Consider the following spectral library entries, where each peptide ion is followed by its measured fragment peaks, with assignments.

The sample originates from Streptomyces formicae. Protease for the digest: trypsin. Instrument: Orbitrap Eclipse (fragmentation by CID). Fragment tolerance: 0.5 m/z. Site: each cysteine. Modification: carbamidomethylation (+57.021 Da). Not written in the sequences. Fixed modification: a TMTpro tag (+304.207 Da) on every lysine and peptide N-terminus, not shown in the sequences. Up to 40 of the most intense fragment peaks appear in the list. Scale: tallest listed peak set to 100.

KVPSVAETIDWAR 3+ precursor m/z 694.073
mz 962.5 h 100
mz 825.0 h 100 ann b10^2+
mz 963.0 h 84
mz 962.0 h 81
mz 960.6 h 79
mz 418.8 h 76 ann b2^2+
mz 432.3 h 74 ann y3
mz 825.5 h 72
mz 961.0 h 72
mz 1244.7 h 69 ann y11
mz 963.5 h 64
mz 961.5 h 54
mz 1245.7 h 45 ann y11 iso1
mz 660.4 h 34 ann y5 or b7^2+
mz 369.3 h 31 ann b1^2+
mz 964.0 h 24
mz 960.1 h 22
mz 404.8 h 21
mz 560.4 h 17 ann b5^2+
mz 419.3 h 16
mz 676.4 h 15
mz 510.8 h 15 ann b4^2+
mz 925.9 h 14
mz 953.5 h 12 ann b12^2+
mz 975.1 h 10
mz 659.1 h 10
mz 596.0 h 9 ann b6^2+
mz 711.4 h 9 ann b8^2+
mz 433.2 h 9 ann y3 iso1
mz 418.2 h 9
mz 1343.8 h 9 ann y12
mz 685.3 h 9
mz 824.4 h 8
mz 679.4 h 8
mz 451.3 h 8
mz 954.1 h 8
mz 761.3 h 8 ann y6
mz 836.5 h 7 ann b2
mz 596.3 h 7
mz 573.4 h 7
Certainty: 99%